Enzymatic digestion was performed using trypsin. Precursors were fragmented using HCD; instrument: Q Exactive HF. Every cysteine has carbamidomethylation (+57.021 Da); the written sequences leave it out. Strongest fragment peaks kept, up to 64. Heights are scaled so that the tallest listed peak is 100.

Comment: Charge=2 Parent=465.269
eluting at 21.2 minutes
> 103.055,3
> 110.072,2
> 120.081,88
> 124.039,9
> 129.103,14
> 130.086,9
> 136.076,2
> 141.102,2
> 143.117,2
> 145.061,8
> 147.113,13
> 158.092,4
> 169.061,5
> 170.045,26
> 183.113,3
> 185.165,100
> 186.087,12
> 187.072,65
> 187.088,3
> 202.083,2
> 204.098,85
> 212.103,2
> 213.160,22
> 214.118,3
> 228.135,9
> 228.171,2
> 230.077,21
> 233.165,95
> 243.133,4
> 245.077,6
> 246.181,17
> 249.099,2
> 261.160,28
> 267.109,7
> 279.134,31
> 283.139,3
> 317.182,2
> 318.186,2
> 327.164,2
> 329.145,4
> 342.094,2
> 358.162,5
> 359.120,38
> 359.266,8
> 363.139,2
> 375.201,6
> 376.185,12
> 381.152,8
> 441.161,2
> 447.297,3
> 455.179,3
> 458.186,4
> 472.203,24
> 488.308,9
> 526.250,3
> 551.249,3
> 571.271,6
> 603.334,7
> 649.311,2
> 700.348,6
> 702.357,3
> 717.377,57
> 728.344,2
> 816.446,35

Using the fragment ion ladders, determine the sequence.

With m/z 465.269 and charge 2+, the precursor has a neutral mass of 928.523 Da.

Beginning at water plus a proton (19.018), read the y ions from the C-terminus:
y1 147.113: +128.095 = K
y2 246.181: +99.068 = V
y3 359.266: +113.085 = L/I
y4 488.308: +129.042 = E
y5 603.334: +115.026 = D
y6 717.377: +114.043 = N
y7 816.446: +99.069 = V
MH+ exceeds the last y ion by 113.08, corresponding to L/I

b ladder, starting at 1.007 for a proton, read from the N-terminus:
b2 213.160: +212.153 = maybe L/I + V; order not shown
b(n) 571.271: +358.111 = an unassigned stretch
Last b ion to whole peptide (MH+, less water): 340.25 = an unassigned stretch

Matched to IVNDELVK, 928.523 Da calc. Caveat: nothing in these steps tells L from I.

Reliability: 0.99
Annotated peaks: 147.11 [y1], 246.18 [y2], 359.27 [y3], 488.31 [y4], 603.33 [y5], 717.38 [y6], 816.45 [y7], 213.16 [b2], 571.27 [b5], 129.10 [y1-18], 130.09 [y1-17], 228.17 [y2-18], 700.35 [y6-17], 185.17 [a2], 329.15 [int VND], 358.16 [int DEL], 359.12 [int NDE], 458.19 [int VNDE], 472.20 [int NDEL]